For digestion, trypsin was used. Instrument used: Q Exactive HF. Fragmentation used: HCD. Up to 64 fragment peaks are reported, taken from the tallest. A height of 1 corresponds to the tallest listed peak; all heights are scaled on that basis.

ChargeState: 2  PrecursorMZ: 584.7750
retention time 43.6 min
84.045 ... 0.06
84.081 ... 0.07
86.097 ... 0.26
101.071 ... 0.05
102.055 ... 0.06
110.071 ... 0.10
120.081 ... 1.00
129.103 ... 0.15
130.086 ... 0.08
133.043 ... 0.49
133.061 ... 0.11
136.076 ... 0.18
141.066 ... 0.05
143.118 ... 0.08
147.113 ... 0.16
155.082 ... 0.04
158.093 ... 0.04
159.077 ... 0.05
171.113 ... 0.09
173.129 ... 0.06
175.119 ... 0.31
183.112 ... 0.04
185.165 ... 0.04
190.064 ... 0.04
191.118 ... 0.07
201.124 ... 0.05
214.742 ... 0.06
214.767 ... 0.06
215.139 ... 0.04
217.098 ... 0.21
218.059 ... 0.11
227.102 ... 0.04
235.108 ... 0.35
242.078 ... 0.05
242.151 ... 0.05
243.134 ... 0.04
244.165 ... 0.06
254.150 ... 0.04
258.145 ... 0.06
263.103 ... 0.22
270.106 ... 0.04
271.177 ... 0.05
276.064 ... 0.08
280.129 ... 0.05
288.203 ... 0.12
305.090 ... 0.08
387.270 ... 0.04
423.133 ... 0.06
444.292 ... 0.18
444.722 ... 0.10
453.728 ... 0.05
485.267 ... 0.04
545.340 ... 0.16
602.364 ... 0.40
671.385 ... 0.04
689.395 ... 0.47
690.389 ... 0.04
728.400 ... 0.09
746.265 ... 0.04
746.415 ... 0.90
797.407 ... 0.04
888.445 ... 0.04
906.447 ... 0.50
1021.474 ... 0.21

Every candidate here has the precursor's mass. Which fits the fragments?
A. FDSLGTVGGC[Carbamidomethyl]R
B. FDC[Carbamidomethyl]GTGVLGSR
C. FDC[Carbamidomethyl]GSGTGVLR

FDC[Carbamidomethyl]GSGTGVLR, labeled C. Compare the matched b and y ions: 5 for A, 8 for B and 13 for C.

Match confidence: 99%
Marked peaks:
* 175.119 = y(1)
* 288.203 = y(2)
* 387.270 = y(3)
* 444.292 = y(4)
* 545.340 = y(5)
* 602.364 = y(6)
* 689.395 = y(7)
* 746.415 = y(8)
* 906.447 = y(9)
* 453.728 = y(9) 2+
* 1021.474 = y(10)
* 263.103 = b(2)
* 423.133 = b(3)
* 158.093 = y(1)-NH3
* 271.177 = y(2)-NH3
* 671.385 = y(7)-H2O
* 728.400 = y(8)-H2O
* 444.722 = y(9)-H2O 2+
* 235.108 = a(2)
* 141.066 = int. GT-H2O
* 159.077 = int. GT
* 190.064 = int. C[Carbamidomethyl]G-CO
* 218.059 = int. C[Carbamidomethyl]G
* 258.145 = int. TGV
* 276.064 = int. DC[Carbamidomethyl]
* 305.090 = int. C[Carbamidomethyl]GS
* 86.097 = L/I immonium
* 120.081 = F immonium
* 133.043 = C(cam) immonium